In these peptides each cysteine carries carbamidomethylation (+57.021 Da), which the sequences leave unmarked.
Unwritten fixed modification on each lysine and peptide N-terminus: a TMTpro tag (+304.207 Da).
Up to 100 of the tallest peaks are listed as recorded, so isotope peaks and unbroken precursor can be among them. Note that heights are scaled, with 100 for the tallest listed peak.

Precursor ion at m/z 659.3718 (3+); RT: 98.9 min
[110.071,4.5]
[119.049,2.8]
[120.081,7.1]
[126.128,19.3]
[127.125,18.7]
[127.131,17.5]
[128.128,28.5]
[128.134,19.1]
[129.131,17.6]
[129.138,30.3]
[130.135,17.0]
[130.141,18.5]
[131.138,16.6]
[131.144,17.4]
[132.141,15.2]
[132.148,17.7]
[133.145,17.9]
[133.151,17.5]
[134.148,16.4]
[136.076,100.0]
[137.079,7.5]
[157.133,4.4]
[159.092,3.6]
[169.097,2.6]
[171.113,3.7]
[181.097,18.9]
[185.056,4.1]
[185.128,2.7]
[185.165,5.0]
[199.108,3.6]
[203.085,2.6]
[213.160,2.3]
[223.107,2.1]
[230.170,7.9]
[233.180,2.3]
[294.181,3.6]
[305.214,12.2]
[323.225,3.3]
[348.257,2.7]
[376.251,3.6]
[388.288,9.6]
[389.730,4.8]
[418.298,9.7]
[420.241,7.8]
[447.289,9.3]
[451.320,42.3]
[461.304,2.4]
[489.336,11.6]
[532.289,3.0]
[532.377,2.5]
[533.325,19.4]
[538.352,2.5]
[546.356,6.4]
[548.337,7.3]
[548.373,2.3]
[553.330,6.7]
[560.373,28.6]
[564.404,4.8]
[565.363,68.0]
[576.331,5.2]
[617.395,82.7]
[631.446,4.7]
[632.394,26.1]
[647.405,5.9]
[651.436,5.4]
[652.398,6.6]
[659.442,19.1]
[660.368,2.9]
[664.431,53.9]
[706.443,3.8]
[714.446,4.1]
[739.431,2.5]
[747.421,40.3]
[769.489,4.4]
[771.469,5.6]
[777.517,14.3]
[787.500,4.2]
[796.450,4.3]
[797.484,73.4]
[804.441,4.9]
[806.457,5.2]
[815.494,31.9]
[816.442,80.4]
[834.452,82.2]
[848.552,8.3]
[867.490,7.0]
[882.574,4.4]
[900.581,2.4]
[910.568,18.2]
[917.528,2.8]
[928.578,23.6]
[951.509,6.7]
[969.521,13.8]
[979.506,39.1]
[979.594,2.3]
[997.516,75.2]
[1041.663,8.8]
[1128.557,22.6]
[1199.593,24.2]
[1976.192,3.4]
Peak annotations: 451.320 [y1]; 565.363 [y2]; 664.431 [y3]; 777.517 [y4]; 848.552 [y5]; 979.594 [y6]; 420.241 [b1]; 533.325 [b2]; 632.394 [b3]; 747.421 [b4]; 834.452 [b5]; 997.516 [b6]; 1128.557 [b7]; 1199.593 [b8]; 548.337 [y2-NH3]; 647.405 [y3-NH3]; 816.442 [b5-H2O]; 979.506 [b6-H2O]; 806.457 [a5]; 969.521 [a6]; 157.133 [int(AI-CO)]; 185.128 [int(AI)]; 185.165 [int(LV-CO)]; 203.085 [int(MA)]; 213.160 [int(LV)]; 136.076 [immonium Y]; 305.214 [tag ion]; 126.128 [tag reporter]; 127.125 [tag reporter]; 127.131 [tag reporter]; 128.128 [tag reporter]; 128.134 [tag reporter]; 129.131 [tag reporter]; 129.138 [tag reporter]; 130.135 [tag reporter]; 130.141 [tag reporter]; 131.138 [tag reporter]; 131.144 [tag reporter]; 132.141 [tag reporter]; 132.148 [tag reporter]; 133.145 [tag reporter]; 133.151 [tag reporter]; 134.148 [tag reporter]; 137.079 [immonium Y iso1]
Shortlist:
1. N[Deamidated]LVDSYMAIVNK (confidence 99%)
Elemental formula: C76[13C]14H148N16[15N]4O26S | Backbone bonds with an ion: 11 of 11 | Protein's organism: Rattus norvegicus | Precursor neutral mass: 1975.094 Da

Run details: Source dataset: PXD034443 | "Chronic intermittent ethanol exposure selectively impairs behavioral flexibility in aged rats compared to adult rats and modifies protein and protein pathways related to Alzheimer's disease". Organism(s): Rattus norvegicus. The sample: material: hippocampus; time: young adult (8 weeks old at start); tmt mix: ethanol gavage and water gavage rats; fraction: 9. Peptides were produced with trypsin as the protease. Measurements were performed with Q Exactive HF as the instrument.